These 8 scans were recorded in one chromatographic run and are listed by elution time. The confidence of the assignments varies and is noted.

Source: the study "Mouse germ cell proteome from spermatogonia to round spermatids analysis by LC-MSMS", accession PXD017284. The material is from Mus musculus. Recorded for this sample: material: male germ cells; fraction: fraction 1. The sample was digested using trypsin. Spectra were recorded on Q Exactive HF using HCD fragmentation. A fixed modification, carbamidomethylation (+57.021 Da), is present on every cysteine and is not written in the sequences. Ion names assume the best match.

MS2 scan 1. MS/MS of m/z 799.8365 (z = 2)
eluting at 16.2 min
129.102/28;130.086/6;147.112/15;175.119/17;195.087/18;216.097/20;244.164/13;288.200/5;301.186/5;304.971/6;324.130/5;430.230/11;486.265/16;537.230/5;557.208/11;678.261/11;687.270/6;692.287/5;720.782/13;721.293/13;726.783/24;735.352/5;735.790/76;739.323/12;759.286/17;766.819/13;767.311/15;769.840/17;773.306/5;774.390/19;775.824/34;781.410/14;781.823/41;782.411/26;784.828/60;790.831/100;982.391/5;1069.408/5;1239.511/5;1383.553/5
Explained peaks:
ion	m/z
y1-H2O	129.102
y1-NH3	130.086
y1	147.112
b2	216.097
y2	244.164
y3	301.186
y5	486.265
y16^2	692.287
parent-H2O^2	790.831
y11	982.391
y12	1069.408
y14	1239.511
What it could be: {"SQGSGLSSGGAGEGQGPK plus a calcium ion in place of two protons (+37.947 Da), site not determined": "40%", "something else": "60%"}

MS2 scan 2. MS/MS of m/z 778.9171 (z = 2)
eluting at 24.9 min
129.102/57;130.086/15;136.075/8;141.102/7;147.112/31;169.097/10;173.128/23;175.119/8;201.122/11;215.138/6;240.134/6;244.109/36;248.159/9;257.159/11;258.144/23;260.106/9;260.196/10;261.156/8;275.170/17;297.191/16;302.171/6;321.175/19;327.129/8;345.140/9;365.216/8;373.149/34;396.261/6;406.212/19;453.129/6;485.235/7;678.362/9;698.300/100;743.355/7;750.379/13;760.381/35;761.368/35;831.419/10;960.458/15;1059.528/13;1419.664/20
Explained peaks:
ion	m/z
y1-H2O	129.102
y1-NH3	130.086
y1	147.112
a2	173.128
b2	201.122
y2-H2O	257.159
y2-NH3	258.144
y2	275.170
int(PAK)	297.191
int(PAKV)	396.261
y13^2	678.362
y7-NH3	743.355
y7	760.381
y8	831.419
y9	960.458
y10	1059.528
What it could be: {"SIPAKVEAPSAETQK isolated at M+1": "99%"}

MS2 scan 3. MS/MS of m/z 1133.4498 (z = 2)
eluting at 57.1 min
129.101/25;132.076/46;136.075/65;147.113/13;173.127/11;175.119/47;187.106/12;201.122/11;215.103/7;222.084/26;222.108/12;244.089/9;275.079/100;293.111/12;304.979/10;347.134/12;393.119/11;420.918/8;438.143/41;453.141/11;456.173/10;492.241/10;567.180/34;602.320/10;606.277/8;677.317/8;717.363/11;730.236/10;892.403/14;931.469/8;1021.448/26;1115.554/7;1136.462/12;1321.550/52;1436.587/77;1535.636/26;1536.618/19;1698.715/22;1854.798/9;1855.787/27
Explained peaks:
ion	m/z
imm. Y	136.075
y1	175.119
int(VD-CO)	187.106
int(VD)	215.103
int(QD)	244.089
b2	275.079
int(YE)	293.111
b3	438.143
int(CYE)	453.141
int(YEY)	456.173
y3	492.241
b4	567.180
y4	606.277
y5	677.317
b5	730.236
y7	892.403
y8	1021.448
y9	1136.462
y11	1321.550
y12	1436.587
y13	1535.636
y14	1698.715
What it could be: {"NCYEYVDGQDESQANWMR isolated at M+1": "99%"}

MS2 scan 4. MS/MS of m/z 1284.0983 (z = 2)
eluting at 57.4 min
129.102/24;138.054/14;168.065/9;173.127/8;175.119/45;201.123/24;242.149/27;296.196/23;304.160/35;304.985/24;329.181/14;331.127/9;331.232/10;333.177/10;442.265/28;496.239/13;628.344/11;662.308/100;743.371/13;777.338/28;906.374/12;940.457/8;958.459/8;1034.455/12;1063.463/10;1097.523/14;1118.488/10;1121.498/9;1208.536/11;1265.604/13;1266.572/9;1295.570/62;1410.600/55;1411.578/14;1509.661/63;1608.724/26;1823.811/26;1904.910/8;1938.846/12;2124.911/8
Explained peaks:
ion	m/z
a2	173.127
y1	175.119
b2	201.123
int(LQ)	242.149
b3-H2O	296.196
y2	304.160
int(SLQ)	329.181
b4	442.265
b5	628.344
y6	662.308
b6	743.371
y7	777.338
y8	906.374
b8-H2O	940.457
b8	958.459
y20-NH3^2	1118.488
y10	1121.498
y11	1208.536
y12	1295.570
y13	1410.600
y14	1509.661
y15	1608.724
y17	1823.811
y18	1938.846
y19	2124.911
What it could be: {"ISLQWDSQVVDSSSKEDGTAEER isolated at M+1": "99%"}

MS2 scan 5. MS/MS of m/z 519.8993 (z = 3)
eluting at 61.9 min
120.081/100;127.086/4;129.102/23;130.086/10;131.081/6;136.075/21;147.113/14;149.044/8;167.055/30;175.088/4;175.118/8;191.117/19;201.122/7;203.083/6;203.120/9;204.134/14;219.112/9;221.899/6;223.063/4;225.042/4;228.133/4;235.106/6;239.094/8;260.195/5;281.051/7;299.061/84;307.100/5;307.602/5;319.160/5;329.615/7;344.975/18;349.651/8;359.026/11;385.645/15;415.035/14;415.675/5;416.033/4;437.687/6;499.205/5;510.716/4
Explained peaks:
ion	m/z
imm. F	120.081
y1-H2O	129.102
y1-NH3	130.086
y1	147.113
a2	191.117
y2	204.134
b2	219.112
y3	319.160
y9-H2O^2	510.716
What it could be: {"FAMVAPDVQIEDGK plus a calcium ion in place of two protons (+37.947 Da), site not determined": "40%", "something else": "60%"}

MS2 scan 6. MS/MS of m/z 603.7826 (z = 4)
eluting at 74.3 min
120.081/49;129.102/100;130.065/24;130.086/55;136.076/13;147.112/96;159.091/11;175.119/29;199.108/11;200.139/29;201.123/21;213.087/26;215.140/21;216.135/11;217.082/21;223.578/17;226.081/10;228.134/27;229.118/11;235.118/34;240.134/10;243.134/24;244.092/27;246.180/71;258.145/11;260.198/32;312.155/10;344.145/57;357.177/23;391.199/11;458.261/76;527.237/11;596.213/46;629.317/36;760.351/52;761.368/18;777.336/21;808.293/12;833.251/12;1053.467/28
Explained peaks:
ion	m/z
y1-H2O	129.102
y1-NH3	130.086
y1	147.112
b2-H2O	240.134
y2	246.180
b2	258.145
int(PDV)	312.155
int(IEN)	357.177
y4	458.261
y9^2	527.237
int(PHMDD)	596.213
b5	629.317
b6	760.351
y9	1053.467
What it could be: {"KELEEMIENLEPHMDDPDVK isolated at M+1": "90%"}

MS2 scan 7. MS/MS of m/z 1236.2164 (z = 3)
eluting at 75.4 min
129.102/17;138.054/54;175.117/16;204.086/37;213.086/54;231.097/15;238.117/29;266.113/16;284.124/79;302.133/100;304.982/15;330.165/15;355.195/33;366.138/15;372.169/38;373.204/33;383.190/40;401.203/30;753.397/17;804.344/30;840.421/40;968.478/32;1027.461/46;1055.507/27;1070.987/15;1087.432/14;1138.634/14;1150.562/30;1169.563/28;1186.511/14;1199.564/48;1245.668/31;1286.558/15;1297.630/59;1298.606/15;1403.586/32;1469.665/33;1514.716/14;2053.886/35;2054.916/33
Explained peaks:
ion	m/z
y1-H2O	129.102
b2-H2O	213.086
b2	231.097
b3-H2O	284.124
b3	302.133
int(DLT)	330.165
a4	373.204
b4-H2O	383.190
b4	401.203
y7	753.397
y8	840.421
y10	968.478
y23^2	1027.461
y11	1055.507
y24^2	1070.987
y12	1169.563
b11-H2O	1186.511
y14	1297.630
y16	1469.665
What it could be: {"ETAVMDDLTEVLCSSPGNSGATGDGANSGASGAQNHVK isolated at M+2": "90%"}

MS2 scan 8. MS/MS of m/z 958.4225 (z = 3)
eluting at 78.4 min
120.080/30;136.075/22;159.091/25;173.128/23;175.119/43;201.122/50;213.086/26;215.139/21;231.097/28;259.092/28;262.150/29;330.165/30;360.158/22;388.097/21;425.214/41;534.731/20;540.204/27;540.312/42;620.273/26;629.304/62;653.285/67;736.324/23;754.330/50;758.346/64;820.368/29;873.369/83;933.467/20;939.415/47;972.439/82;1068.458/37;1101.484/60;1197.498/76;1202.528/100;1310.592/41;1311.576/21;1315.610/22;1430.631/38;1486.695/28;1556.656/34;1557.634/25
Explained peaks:
ion	m/z
imm. F	120.080
imm. Y	136.075
y1	175.119
int(TE-H2O)	213.086
int(LT)	215.139
int(TE)	231.097
int(EE)	259.092
y2	262.150
int(DIT)	330.165
int(LMD)	360.158
y3	425.214
b10^2	534.731
b5	540.204
y5	629.304
b6	653.285
b7-H2O	736.324
b7	754.330
y6	758.346
y7	873.369
b9	939.415
y8	972.439
b10	1068.458
y9	1101.484
b11	1197.498
y10	1202.528
b12	1310.592
y11	1315.610
y12	1430.631
b14	1556.656
What it could be: {"HGDTELTGQEELMDITEVDEGFYSR isolated at M+2": "99%"}